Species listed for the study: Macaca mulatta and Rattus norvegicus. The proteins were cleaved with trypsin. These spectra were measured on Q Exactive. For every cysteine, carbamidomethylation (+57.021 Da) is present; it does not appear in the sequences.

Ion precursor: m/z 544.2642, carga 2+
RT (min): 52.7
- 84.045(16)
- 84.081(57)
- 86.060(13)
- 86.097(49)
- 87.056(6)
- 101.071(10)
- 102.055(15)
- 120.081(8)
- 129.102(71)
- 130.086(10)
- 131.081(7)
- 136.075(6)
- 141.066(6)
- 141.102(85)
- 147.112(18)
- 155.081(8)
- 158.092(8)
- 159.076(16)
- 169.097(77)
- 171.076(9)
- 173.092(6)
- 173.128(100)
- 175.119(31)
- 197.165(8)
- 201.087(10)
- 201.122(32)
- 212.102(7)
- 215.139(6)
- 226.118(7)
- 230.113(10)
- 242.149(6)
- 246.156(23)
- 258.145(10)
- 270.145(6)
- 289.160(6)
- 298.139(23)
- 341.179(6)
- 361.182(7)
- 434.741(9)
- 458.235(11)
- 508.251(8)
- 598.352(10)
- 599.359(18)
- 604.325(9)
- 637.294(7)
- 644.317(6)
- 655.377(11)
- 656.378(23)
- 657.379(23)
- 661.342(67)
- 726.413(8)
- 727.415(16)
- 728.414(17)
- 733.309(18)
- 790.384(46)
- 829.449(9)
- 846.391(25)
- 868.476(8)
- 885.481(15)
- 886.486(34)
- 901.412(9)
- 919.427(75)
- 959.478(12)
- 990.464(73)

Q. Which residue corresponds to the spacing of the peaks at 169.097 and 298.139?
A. Gap of 129.042 observed, consistent with residue mass 129.043 for glutamate (E).

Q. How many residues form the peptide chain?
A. 10 residues.

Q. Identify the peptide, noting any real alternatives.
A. PAEEGGMQLR (prob. 0.99)

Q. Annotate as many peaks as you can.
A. 84.045 [imm E-H2O]; 86.097 [imm L/I]; 101.071 [imm Q]; 102.055 [imm E]; 141.102 [a2]; 158.092 [y1-NH3]; 169.097 [b2]; 173.092 [int(AE-CO)]; 175.119 [y1]; 201.087 [int(AE)]; 242.149 [int(QL)]; 270.145 [a3]; 298.139 [b3]; 604.325 [y5]; 644.317 [y6-NH3]; 661.342 [y6]; 790.384 [y7]; 901.412 [y8-H2O]; 919.427 [y8]; 990.464 [y9]

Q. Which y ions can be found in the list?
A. y1, y5, y6, y7, y8 and y9.

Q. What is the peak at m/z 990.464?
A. m/z 990.464 is identified as y9, representing the last 9 residues (AEEGGMQLR), charge 1+.